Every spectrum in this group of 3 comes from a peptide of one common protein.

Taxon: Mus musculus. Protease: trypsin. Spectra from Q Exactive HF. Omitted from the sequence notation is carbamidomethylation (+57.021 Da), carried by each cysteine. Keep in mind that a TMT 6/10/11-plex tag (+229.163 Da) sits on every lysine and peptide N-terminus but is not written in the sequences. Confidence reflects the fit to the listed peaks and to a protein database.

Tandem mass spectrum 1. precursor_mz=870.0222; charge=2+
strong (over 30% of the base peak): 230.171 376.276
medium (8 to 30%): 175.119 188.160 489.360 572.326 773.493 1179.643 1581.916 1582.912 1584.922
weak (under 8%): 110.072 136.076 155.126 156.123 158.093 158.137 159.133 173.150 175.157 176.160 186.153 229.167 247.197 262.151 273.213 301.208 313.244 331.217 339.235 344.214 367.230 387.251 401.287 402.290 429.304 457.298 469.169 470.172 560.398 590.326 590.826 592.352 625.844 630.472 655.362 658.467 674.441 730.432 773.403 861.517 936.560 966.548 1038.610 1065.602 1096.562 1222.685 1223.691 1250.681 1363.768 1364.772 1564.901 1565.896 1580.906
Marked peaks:
y1	376.276
y2	489.360
y3	560.398
y4	674.441
y6	966.548
b1	301.208
b2	658.467
b3	773.493
b4	936.560
b5	1065.602
b6	1179.643
b6^2	590.326
b7	1250.681
b7^2	625.844
b8	1363.768
a1	273.213
a2	630.472
a7	1222.685
imm(Y)	136.076
tag ion	230.171
b6^2 M+1	590.826
a7 M+1	1223.691
b8 M+1	1364.772
Hits:
* AKDYENAIK (0.99)

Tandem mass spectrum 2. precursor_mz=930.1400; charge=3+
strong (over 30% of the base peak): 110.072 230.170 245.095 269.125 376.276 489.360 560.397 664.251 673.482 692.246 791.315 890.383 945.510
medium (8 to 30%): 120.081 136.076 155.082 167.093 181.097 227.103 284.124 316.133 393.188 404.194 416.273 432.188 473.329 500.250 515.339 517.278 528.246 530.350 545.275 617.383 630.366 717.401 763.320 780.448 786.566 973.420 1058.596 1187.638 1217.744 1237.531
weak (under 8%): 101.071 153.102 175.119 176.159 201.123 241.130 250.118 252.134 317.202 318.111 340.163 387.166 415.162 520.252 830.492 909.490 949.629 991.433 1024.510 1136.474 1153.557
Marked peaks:
y1	376.276
y2	473.329
y3	530.350
y4	617.383
y5	780.448
y6	909.490
y7	1024.510
y8	1153.557
b1	317.202
b2	416.273
b3	515.339
b4	630.366
b5	717.401
b7	945.510
b8	1058.596
b9	1187.638
imm(Y)	136.076
tag ion	230.170
Hits:
* SVVDSLDIESM[+15.9949]TIEDEYSGPK (0.99)

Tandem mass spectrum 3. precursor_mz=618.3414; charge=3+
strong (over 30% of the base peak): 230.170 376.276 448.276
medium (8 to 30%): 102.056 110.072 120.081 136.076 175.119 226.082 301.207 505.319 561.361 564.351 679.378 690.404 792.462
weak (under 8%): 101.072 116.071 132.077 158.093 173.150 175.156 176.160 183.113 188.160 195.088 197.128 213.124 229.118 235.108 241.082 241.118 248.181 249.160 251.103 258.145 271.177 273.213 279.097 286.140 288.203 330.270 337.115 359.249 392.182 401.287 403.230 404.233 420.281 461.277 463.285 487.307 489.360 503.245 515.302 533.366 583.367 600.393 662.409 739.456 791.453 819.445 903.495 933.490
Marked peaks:
y1	175.119
y2	288.203
y3	401.287
y4	564.351
y5	679.378
y6	792.462
b1	301.207
b2	448.276
b3	561.361
b4	690.404
b5	819.445
b6	933.490
y1-NH3	158.093
y2-NH3	271.177
y7-NH3	903.495
a1	273.213
a2	420.281
a3	533.366
a4	662.409
a5	791.453
LDY internal	392.182
imm(Q)	101.072
imm(E)	102.056
imm(F)	120.081
imm(Y)	136.076
tag ion	230.170
Hits:
* AFLEENQLDYIIR (0.99)

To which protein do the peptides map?
Serine/threonine-protein phosphatase 5 (Ppp5c, Q60676).

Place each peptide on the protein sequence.
AKDYENAIK (41-49), SVVDSLDIESMTIEDEYSGPK (160-180), AFLEENQLDYIIR (413-425).

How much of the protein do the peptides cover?
43 of 499 residues (9%).